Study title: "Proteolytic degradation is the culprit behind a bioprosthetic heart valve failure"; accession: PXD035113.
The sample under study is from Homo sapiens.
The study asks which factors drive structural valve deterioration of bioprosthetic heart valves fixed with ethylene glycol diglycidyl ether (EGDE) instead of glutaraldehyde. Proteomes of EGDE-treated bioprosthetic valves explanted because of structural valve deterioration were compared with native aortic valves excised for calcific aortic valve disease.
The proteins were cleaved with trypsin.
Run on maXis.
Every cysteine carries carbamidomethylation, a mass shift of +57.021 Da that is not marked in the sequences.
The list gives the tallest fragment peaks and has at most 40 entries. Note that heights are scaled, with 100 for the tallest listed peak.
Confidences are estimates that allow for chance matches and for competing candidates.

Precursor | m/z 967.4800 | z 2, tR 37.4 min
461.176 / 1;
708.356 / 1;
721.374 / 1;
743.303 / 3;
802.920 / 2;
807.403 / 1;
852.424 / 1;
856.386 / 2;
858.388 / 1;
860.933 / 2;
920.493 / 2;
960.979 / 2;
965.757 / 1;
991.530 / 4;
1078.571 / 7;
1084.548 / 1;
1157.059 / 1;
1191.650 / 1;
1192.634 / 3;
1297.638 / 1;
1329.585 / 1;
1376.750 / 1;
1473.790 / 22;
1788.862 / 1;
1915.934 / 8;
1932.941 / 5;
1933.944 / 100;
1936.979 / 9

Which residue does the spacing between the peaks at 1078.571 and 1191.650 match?
The interval measures 113.079 and matches leucine or isoleucine (L/I), residue mass 113.084.

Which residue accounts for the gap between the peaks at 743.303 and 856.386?
The two peaks differ by 113.083; this matches leucine or isoleucine (L/I), residue mass 113.084.

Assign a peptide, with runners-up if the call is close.
VDDMPNALSALSDLHAHK
Probability: 99%

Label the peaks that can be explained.
m/z 461.176: b4
m/z 743.303: b7
m/z 802.920: y15^2+
m/z 807.403: y7
m/z 856.386: b8
m/z 920.493: y8
m/z 991.530: y9
m/z 1078.571: y10
m/z 1191.650: y11
m/z 1329.585: b13
m/z 1376.750: y13
m/z 1473.790: y14
m/z 1933.944: prec

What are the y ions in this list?
y7, y8, y9, y10, y11, y13, y14 and y15.

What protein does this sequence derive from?
Hemoglobin subunit alpha (HBA1, P69905), residues 74 to 91.